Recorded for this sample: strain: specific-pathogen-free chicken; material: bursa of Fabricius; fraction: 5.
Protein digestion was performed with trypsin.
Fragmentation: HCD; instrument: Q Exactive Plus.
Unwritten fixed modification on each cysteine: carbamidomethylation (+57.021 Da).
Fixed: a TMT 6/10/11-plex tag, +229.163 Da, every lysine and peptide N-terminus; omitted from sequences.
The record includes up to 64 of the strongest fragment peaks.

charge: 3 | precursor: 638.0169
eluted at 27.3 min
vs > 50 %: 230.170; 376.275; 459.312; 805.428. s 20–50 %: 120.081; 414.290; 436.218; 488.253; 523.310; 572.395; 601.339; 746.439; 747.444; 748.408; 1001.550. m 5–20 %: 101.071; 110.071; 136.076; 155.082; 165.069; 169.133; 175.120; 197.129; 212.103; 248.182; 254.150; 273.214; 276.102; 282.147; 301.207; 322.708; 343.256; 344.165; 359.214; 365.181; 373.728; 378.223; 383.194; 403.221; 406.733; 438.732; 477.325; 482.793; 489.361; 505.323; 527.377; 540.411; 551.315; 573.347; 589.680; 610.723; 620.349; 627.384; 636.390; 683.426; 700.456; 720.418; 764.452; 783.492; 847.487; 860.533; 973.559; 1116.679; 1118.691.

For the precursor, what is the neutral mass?
1911.029 Da, the result of (m/z minus 1.00728) times 3.

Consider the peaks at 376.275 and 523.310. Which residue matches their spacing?
The gap equals 147.035 and corresponds to methionine (M) with oxidation, which has a residue mass of 147.035.

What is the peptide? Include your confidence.
EEIFGPVM(+15.99)QIM(+15.99)K, probability 99%

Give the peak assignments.
m/z 376.28: y1
m/z 523.31: y2
m/z 636.39: y3
m/z 764.45: y4
m/z 359.21: b1
m/z 488.25: b2
m/z 601.34: b3
m/z 748.41: b4
m/z 805.43: b5
m/z 1001.55: b7
m/z 459.31: y2-CH4SO
m/z 572.40: y3-CH4SO
m/z 700.46: y4-CH4SO
m/z 746.44: y4-H2O
m/z 847.49: y5-CH4SO
m/z 573.35: a3
m/z 973.56: a7
m/z 254.15: internal GPV
m/z 344.17: internal PVM(+15.99)
m/z 101.07: immonium Q
m/z 120.08: immonium F
m/z 230.17: intact tag